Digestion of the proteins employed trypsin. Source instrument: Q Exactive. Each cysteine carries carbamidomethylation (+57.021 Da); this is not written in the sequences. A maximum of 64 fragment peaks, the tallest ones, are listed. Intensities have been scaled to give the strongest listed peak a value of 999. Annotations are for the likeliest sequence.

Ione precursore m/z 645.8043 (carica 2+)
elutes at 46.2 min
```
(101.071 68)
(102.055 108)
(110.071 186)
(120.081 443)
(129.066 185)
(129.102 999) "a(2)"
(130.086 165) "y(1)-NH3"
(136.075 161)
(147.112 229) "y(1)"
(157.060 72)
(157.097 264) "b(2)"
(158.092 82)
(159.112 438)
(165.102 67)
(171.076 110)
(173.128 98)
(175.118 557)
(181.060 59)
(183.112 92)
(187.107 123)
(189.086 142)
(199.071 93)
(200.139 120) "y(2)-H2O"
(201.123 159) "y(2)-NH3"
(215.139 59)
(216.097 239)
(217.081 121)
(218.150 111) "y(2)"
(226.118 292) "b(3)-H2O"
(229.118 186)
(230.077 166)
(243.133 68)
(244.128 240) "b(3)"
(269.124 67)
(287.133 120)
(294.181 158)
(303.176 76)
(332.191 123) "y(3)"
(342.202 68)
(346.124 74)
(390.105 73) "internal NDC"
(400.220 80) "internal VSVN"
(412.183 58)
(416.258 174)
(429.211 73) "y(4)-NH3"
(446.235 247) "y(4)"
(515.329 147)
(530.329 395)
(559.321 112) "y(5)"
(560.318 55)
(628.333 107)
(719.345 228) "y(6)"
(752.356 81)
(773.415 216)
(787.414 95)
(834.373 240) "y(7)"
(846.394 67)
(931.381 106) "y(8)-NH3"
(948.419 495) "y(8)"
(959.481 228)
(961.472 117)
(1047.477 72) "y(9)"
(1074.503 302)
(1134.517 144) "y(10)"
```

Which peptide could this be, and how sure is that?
{"GVSVNDCINNAK": 0.90}